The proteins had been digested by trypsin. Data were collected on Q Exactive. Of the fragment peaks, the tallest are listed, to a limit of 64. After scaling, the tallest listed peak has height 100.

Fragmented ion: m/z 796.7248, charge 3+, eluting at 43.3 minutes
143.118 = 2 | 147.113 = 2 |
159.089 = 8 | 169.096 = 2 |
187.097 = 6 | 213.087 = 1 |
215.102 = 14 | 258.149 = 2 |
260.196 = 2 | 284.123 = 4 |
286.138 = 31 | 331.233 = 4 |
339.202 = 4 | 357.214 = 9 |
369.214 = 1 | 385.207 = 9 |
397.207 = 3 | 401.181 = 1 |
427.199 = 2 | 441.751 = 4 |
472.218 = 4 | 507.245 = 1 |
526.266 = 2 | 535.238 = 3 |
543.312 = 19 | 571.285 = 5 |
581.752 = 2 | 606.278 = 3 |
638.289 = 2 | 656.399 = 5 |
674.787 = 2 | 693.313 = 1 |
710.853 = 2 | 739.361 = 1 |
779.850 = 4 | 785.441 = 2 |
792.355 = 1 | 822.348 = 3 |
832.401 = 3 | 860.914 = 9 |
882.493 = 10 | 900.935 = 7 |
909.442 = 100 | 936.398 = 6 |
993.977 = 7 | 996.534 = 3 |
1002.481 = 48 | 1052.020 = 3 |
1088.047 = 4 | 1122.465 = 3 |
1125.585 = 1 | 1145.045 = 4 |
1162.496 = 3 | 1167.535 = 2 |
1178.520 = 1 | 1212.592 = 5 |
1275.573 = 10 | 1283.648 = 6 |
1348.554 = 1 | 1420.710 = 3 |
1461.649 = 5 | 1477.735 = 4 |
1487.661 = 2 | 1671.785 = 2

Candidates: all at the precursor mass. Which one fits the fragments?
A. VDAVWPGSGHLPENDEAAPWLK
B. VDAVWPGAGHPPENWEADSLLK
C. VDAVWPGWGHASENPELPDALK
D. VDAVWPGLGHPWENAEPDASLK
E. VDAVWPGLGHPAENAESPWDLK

Answer: C, VDAVWPGWGHASENPELPDALK.

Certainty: very high, 99%
Assignments:
* 147.113 = y1
* 213.087 = internal PD
* 215.102 = b2
* 258.149 = a3
* 260.196 = y2
* 284.123 = internal PDA
* 286.138 = b3
* 331.233 = y3
* 357.214 = a4
* 385.207 = b4
* 397.207 = internal LPDA
* 441.751 = y8 2+
* 472.218 = internal DAVW
* 535.238 = internal PGWGH
* 543.312 = y5
* 571.285 = b5
* 606.278 = internal PGWGHA
* 656.399 = y6
* 710.853 = y13 2+
* 739.361 = y14 2+
* 785.441 = y7
* 832.401 = y15 2+
* 860.914 = y16 2+
* 882.493 = y8
* 900.935 = y17-NH3 2+
* 909.442 = y17 2+
* 993.977 = y18-NH3 2+
* 996.534 = y9
* 1002.481 = y18 2+
* 1052.020 = y19 2+
* 1125.585 = y10
* 1145.045 = y21 2+
* 1212.592 = y11
* 1283.648 = y12
* 1420.710 = y13
* 1477.735 = y14